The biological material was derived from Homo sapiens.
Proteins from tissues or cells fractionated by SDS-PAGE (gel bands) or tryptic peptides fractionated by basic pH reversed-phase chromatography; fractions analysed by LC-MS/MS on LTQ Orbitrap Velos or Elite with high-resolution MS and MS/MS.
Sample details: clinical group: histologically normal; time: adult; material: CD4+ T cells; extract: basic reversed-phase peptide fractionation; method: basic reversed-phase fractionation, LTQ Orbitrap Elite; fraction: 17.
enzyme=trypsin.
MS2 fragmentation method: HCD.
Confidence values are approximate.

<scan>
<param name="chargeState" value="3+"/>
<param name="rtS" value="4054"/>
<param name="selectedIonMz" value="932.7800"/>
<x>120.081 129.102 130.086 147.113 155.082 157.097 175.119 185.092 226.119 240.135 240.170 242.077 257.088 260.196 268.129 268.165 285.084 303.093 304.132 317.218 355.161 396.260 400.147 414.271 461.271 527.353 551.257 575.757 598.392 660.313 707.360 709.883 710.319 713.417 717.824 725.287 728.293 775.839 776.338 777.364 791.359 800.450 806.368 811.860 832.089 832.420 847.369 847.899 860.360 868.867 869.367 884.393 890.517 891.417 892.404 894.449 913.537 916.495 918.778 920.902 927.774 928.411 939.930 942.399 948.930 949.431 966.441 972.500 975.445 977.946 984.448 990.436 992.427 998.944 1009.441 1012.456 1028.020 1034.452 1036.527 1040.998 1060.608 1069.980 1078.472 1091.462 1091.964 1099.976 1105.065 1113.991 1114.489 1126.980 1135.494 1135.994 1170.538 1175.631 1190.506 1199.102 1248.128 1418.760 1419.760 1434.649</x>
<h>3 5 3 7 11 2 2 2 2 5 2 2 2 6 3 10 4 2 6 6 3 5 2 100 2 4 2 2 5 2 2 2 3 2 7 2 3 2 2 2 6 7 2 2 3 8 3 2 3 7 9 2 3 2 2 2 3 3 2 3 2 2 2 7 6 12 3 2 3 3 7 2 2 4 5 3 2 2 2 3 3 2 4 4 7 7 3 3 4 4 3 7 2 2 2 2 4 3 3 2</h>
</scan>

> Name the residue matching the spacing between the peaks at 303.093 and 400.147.
The peaks are 97.054 apart, matching proline (P) with residue mass 97.053.

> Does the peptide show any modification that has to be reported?
Yes, this peptide carries carbamylation on the N-terminus.

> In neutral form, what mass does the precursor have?
(m/z − 1.00728) × 3 = 2795.318 Da.

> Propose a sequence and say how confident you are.
* (carb)-GSDPSTHQRPPSEMADFLSDAIPGLK, 99%

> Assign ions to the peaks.
y(4) at 414.271, PG internal at 155.082, IPG internal at 268.165, b(16)^2+i at 869.367, y(23)^3+i at 832.420, b(16)^2 at 868.867, b(20)-17^2+i at 1091.964, b(17)^2 at 942.399, b(21)^2+i at 1135.994, b(20)^2 at 1099.976, y(8) at 800.450, y(1) at 147.113, y(2) at 260.196, y(3) at 317.218, y(1)-18 at 129.102, y(6) at 598.392, b(9) at 1009.441, y(4)-18 at 396.260, b(21)-17^2 at 1126.980, b(20)-17^2 at 1091.462, b(3)-18 at 285.084, b(18)^2 at 998.944, y(5) at 527.353, y(23)^3 at 832.089, b(13)^2 at 710.319, y(9) at 913.537, b(16)-17^2 at 860.360, y(10) at 1060.608, imm(F) at 120.081, y(20)^2 at 1105.065, b(21)^2 at 1135.494, y(1)-17 at 130.086, PS internal at 185.092, b(14)^2+i at 776.338, b(7) at 725.287, PSTHQR internal at 707.360, y(17)^2 at 894.449, y(19)^2 at 1036.527, b(14)^2 at 775.839, b(4) at 400.147, y(7) at 713.417, y(18)^2 at 972.500, b(18)-17^2 at 990.436, b(9)-17 at 992.427, y(22)^2 at 1199.102, y(11) at 1175.631, b(3) at 303.093, y(19)-17^2 at 1028.020, PSTHQ internal at 551.257, PS-28 internal at 157.097